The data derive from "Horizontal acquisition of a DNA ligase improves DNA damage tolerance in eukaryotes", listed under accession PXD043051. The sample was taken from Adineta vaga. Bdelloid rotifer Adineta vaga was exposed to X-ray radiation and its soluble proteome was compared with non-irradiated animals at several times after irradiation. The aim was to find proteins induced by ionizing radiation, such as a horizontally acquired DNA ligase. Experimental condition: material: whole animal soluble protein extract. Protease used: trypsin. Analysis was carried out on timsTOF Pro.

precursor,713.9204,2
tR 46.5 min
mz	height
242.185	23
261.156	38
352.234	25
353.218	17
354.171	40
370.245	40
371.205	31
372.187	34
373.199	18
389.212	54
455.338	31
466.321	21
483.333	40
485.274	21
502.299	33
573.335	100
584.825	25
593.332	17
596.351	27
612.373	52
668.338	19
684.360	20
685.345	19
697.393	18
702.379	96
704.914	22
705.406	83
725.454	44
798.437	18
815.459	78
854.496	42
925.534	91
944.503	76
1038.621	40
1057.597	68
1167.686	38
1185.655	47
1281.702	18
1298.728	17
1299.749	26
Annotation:
261.16 → y2
389.21 → y3
502.30 → y4
573.34 → y5
702.38 → y6
815.46 → y7
944.50 → y8
1057.60 → y9
1185.66 → y10
593.33 → y10++
1298.73 → y11
242.19 → b2
370.25 → b3
483.33 → b4
612.37 → b5
725.45 → b6
854.50 → b7
925.53 → b8
1038.62 → b9
371.21 → y3-H2O
372.19 → y3-NH3
485.27 → y4-NH3
684.36 → y6-H2O
685.35 → y6-NH3
798.44 → y7-NH3
1281.70 → y11-NH3
352.23 → b3-H2O
353.22 → b3-NH3
704.91 → precursor-H2O++
705.41 → precursor-NH3++
Top candidate: KLQLELEALQNK (firm)
Chemical formula: C63H111N17O20; Precursor error: +5.0 ppm; Backbone bonds with an ion: 10 of 11; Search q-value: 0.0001; Observed mass: 1425.826 Da; Order not fixed by the main ion series: N11-K12